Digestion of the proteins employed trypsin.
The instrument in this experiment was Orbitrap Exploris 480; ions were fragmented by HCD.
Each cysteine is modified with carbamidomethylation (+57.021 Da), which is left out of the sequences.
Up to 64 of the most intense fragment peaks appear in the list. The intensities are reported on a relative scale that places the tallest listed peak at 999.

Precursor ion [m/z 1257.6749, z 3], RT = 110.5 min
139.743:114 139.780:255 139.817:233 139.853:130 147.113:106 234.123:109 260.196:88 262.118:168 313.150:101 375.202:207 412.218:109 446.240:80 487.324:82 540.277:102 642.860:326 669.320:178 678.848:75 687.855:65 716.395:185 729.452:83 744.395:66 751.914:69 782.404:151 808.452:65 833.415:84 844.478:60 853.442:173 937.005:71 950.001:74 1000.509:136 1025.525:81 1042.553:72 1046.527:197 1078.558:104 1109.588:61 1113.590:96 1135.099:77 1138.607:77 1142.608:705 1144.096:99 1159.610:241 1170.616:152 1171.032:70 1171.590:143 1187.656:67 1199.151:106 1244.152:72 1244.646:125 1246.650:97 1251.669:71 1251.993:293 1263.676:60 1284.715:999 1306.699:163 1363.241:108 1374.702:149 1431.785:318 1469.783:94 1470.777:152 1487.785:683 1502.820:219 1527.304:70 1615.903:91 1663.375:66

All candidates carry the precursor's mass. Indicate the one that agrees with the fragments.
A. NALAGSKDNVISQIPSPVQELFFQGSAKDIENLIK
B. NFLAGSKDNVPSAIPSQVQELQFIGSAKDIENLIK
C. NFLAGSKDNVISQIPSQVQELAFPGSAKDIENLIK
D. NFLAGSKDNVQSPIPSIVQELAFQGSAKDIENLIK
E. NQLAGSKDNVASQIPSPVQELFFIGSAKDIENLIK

C. Looking at matched b and y ions, we get 7 for A, 15 for B, 37 for C, 15 for D and 6 for E.

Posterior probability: 99%
Ions assigned: 147.11 [y1], 260.20 [y2], 487.32 [y4], 729.45 [y6], 844.48 [y7], 1187.66 [y11], 1284.72 [y12], 642.86 [y12++], 1431.79 [y13], 716.40 [y13++], 1502.82 [y14], 751.91 [y14++], 1615.90 [y15], 808.45 [y15++], 937.01 [y17++], 1142.61 [y21++], 1199.15 [y22++], 1306.70 [y24++], 1363.24 [y25++], 1527.30 [y28++], 1663.38 [y31++], 262.12 [b2], 375.20 [b3], 446.24 [b4], 833.42 [b8], 1046.53 [b10], 1159.61 [b11], 1246.65 [b12], 1374.70 [b13], 687.86 [b13++], 1487.79 [b14], 744.40 [b14++], 950.00 [b18++], 1078.56 [b20++], 1135.10 [b21++], 1170.62 [b22++], 1244.15 [b23++], 678.85 [b13-H2O++], 234.12 [a2], 1251.67 [precursor-H2O+++], 1251.99 [precursor-NH3+++], 313.15 [int(PSQ)], 412.22 [int(PSQV)], 540.28 [int(PSQVQ)], 669.32 [int(PSQVQE)], 1244.65 [b23++ 13C]